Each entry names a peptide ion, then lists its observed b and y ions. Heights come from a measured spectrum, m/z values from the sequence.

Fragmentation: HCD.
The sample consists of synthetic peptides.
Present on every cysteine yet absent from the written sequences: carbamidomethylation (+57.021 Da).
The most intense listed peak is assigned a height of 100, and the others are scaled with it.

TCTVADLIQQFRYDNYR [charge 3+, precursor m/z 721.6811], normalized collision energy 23
175.12/1 = y_1
262.09/44 = b_2
363.13/11 = b_3
443.71/1 = y_6 2+
452.23/2 = y_3
462.20/6 = b_4
517.25/2 = y_7 2+
533.24/3 = b_5
581.28/3 = y_8 2+
645.30/7 = y_9 2+
648.27/1 = b_6
701.85/11 = y_10 2+
717.36/1 = b_12 2+
730.32/1 = y_5
758.39/9 = y_11 2+
761.35/1 = b_7
815.90/24 = y_12 2+
851.42/59 = y_13 2+
856.41/1 = b_14 2+
874.43/1 = b_8
900.96/31 = y_14 2+
951.48/100 = y_15 2+
1031.49/2 = y_16 2+
1130.55/1 = b_10

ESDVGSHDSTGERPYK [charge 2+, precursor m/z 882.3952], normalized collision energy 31
332.11/35 = b_3
407.23/28 = y_3
563.33/14 = y_4
595.28/18 = y_10 2+
638.80/9 = y_11 2+
667.31/48 = y_12 2+
712.29/8 = b_7
716.84/100 = y_13 2+
749.39/8 = y_6
774.36/20 = y_14 2+
809.34/32 = b_15 2+
817.87/30 = y_15 2+
827.32/24 = b_8
850.44/10 = y_7
937.47/39 = y_8
1052.50/40 = y_9
1189.56/25 = y_10
1276.59/10 = y_11
1333.61/41 = y_12

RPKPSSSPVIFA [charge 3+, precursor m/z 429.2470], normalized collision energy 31
237.12/100 = y_2
254.16/36 = b_2
370.71/21 = b_7 2+
382.26/6 = b_3
419.23/94 = b_8 2+
468.77/86 = b_9 2+
479.31/9 = b_4
525.31/10 = b_10 2+
653.37/8 = b_6
740.40/33 = b_7
936.53/98 = b_9
1049.61/10 = b_10

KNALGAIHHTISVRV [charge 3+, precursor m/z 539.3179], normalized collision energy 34
118.09/75 = y_1
243.15/9 = b_2
274.19/7 = y_2
314.18/5 = b_3
373.26/5 = y_3
403.24/6 = b_8 2+
406.24/53 = y_7 2+
460.29/26 = y_4
471.77/12 = b_9 2+
474.77/40 = y_8 2+
522.29/9 = b_10 2+
531.31/6 = y_9 2+
555.32/13 = b_6
566.83/7 = y_10 2+
573.37/44 = y_5
595.34/63 = y_11 2+
622.35/8 = b_12 2+
651.89/38 = y_12 2+
668.41/18 = b_7
674.42/100 = y_6
687.40/57 = y_13 2+
744.43/69 = y_14 2+
805.47/68 = b_8
811.48/71 = y_7
948.54/32 = y_8
1189.68/10 = y_11